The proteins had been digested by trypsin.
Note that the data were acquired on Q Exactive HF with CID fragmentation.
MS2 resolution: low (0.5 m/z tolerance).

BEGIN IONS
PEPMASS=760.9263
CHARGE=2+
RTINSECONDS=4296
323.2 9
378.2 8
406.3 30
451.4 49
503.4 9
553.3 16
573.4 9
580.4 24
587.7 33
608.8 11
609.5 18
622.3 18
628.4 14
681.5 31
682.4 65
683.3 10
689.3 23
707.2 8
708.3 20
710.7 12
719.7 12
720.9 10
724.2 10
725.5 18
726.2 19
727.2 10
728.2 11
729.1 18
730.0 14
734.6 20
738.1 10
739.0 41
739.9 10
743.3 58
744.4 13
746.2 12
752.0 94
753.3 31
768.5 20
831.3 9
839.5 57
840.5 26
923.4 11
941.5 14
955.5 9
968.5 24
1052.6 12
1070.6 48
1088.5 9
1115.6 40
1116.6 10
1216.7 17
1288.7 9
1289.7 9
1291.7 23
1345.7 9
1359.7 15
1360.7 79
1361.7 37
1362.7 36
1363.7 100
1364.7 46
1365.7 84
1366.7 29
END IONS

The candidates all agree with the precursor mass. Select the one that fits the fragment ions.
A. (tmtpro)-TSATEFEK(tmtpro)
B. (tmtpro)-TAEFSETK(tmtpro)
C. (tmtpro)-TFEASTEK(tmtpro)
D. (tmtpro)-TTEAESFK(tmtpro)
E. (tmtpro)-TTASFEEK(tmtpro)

It is C, (tmtpro)-TFEASTEK(tmtpro).

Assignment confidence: 0.99
Ions assigned: 378.2: a1; 406.3: b1; 451.4: y1; 553.3: b2; 580.4: y2; 681.5: y3; 682.4: b3; 683.3: b3 isotope; 725.5: a4; 752.0: parent-H2O++; 753.3: b4; 768.5: y4; 839.5: y5; 923.4: b6-H2O; 941.5: b6; 968.5: y6; 1052.6: b7-H2O; 1070.6: b7; 1115.6: y7; 1116.6: y7 isotope